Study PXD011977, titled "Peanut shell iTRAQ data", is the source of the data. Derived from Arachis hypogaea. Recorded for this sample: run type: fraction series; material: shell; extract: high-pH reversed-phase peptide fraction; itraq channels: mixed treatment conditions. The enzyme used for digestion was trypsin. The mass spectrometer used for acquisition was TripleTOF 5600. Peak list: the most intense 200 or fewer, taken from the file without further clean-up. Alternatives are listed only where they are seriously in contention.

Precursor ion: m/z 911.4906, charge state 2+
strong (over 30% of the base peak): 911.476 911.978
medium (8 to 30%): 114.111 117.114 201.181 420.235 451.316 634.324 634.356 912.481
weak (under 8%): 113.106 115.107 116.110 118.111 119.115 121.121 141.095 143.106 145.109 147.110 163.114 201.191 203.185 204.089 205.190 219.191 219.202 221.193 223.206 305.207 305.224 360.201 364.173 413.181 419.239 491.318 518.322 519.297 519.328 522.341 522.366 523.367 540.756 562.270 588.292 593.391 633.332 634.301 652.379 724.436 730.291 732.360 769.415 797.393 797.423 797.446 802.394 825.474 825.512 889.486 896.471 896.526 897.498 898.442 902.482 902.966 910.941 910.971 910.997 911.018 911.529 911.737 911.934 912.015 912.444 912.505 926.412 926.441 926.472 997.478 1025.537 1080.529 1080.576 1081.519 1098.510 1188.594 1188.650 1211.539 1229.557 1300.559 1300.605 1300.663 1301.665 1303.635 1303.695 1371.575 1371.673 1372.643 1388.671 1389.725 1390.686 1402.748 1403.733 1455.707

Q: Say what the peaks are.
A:
- 451.316: y1 +K[iTRAQ8plex]
- 593.391: y3 +AA
- 724.436: y4 +M
- 825.474: y5 +T
- 896.526: y6 +A
- 1025.537: y7 +E
- 1188.594: y8 +Y
- 1303.635: y9 +D
- 420.235: b1 +[iTRAQ8plex]-D
- 519.297: b2 +V
- 634.324: b3 +D
- 797.393: b4 +Y
- 926.441: b5 +E
- 997.478: b6 +A
- 1098.510: b7 +T
- 1229.557: b8 +M
- 1300.605: b9 +A
- 1080.529: b7-H2O
- 1211.539: b8-H2O
- 491.318: a2
- 898.442: a5
- 902.482: parent-H2O^2
- 902.966: parent-NH3^2
- 911.476: parent^2
- 113.106: tag reporter
- 114.111: tag reporter
- 115.107: tag reporter
- 116.110: tag reporter
- 117.114: tag reporter
- 118.111: tag reporter
- 119.115: tag reporter
- 121.121: tag reporter

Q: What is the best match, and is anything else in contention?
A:
1) [iTRAQ8plex]-DVDYEATMAAK[iTRAQ8plex], probability 99%

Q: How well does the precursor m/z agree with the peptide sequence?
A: The deviation from the calculated m/z of 911.4793 is +12.4 ppm.

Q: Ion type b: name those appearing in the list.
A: b1, b2, b3, b4, b5, b6, b7, b8 and b9.